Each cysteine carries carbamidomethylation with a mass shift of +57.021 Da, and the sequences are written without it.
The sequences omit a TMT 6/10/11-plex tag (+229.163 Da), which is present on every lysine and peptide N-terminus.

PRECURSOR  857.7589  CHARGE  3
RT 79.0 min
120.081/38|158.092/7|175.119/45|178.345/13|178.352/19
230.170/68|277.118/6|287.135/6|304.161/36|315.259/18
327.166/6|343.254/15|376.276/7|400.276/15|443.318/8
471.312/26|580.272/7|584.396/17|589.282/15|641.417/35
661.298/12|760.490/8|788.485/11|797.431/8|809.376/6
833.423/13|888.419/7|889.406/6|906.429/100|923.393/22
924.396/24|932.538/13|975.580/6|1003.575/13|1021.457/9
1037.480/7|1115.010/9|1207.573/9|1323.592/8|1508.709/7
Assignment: IGALGFSGAFEDRDPTQFEER
P(correct): 99%
Not ruled out: none
PTMs: only the fixed ones; Molecular formula: C111[13C]4H172N29[15N]O37; Theoretical neutral mass: 2570.2604 Da; Cleavages seen: 15 of 20; Order taken from the database: S7-G8, F10-D12, T16-Q17, F18-E19
Explained peaks:
120.081/38 imm. F|158.092/7 y1-NH3|175.119/45 y1|178.345/13 none|178.352/19 none
230.170/68 tag ion|277.118/6 internal FE|287.135/6 y2-NH3|304.161/36 y2|315.259/18 a1
327.166/6 internal PTQ|343.254/15 b1|376.276/7 none|400.276/15 b2|443.318/8 a3
471.312/26 b3|580.272/7 y4|584.396/17 b4|589.282/15 y9++|641.417/35 b5
661.298/12 none|760.490/8 a6|788.485/11 b6|797.431/8 none|809.376/6 y6
833.423/13 b14++|888.419/7 y7-H2O|889.406/6 y7-NH3|906.429/100 y7|923.393/22 none
924.396/24 none|932.538/13 b8|975.580/6 a9|1003.575/13 b9|1021.457/9 y8
1037.480/7 none|1115.010/9 y20++|1207.573/9 none|1323.592/8 none|1508.709/7 none

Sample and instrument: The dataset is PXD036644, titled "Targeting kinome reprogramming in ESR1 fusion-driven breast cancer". The study's record names Homo sapiens and Mus musculus. Experimental condition: material: patient-derived xenograft tumor; clinical group: ER-positive breast cancer; fraction: 05. Proteins were cut into peptides with trypsin. Acquired on LTQ Orbitrap with HCD.